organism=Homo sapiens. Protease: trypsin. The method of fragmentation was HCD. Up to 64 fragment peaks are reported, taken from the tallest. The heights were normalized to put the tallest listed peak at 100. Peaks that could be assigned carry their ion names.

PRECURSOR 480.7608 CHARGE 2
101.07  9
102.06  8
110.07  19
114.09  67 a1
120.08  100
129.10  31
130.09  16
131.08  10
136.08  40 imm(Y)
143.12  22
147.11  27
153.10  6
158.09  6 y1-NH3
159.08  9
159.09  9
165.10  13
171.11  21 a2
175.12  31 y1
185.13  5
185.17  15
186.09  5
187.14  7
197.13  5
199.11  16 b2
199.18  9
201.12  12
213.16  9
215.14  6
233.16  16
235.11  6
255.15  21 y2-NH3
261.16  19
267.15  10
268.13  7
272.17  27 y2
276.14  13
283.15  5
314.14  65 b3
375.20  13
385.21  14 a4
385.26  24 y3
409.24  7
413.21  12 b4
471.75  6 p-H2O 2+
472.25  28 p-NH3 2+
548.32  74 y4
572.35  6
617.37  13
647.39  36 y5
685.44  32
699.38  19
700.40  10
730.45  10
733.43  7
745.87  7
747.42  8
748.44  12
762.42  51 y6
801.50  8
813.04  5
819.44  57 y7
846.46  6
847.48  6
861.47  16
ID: (+42.01)-VGDVYIPR
Estimated probability: 99%
Modified residues: acetylation on the N-terminus
Explained intensity: 49%